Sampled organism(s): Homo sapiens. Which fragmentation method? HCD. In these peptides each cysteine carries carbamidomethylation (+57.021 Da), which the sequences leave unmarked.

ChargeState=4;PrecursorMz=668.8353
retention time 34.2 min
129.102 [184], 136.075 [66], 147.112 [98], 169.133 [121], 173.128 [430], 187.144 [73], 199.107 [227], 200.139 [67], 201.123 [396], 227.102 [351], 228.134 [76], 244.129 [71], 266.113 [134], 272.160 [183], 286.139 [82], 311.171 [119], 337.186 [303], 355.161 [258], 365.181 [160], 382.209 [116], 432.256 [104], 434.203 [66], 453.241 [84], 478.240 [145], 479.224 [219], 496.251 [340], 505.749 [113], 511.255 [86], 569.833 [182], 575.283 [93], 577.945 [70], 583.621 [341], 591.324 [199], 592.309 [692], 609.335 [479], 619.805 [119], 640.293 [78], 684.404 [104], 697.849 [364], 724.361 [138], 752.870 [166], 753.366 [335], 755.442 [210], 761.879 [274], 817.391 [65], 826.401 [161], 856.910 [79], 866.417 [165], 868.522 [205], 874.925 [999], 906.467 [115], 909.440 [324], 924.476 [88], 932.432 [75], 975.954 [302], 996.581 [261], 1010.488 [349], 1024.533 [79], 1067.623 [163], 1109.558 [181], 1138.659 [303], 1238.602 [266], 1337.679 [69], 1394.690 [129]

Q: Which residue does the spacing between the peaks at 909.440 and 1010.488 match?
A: For a gap of 101.048, the match is threonine (T), with residue mass 101.048.

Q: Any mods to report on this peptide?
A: No modification to report.

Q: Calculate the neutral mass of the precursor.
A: The value is 2671.312 Da, the product of (m/z − 1.00728) and 4.

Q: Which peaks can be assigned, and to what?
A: y1 147.112; y3 432.256; y5 724.361; y7 909.440; y8 1010.488; y8^2 505.749; y9 1109.558; y10 1238.602; y10^2 619.805; y11 1337.679; y12 1394.690; y12^2 697.849; y13^2 761.879; y14^2 826.401; y15^2 874.925; y15^3 583.621; y16^2 932.432; y17^2 975.954; b4 382.209; b5 496.251; b6 609.335; b9 924.476; y1-18 129.102; y13-18^2 752.870; y13-17^2 753.366; y14-18^2 817.391; y15-17^2 866.417; b3-17 266.113; b4-17 365.181; b5-18 478.240; b5-17 479.224; b6-18 591.324; b6-17 592.309; b9-18 906.467; LS-28 internal 173.128; PE-28 internal 199.107; NL-28 internal 200.139; LS internal 201.123; PE internal 227.102; NL internal 228.134; GVE internal 286.139; PVN internal 311.171; PEQ internal 355.161; PEQGV internal 511.255; PEQGVE internal 640.293; imm Y 136.075

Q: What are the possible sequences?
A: {"QGPVNLLSDPEQGVEVTGQYEREK": "99%"}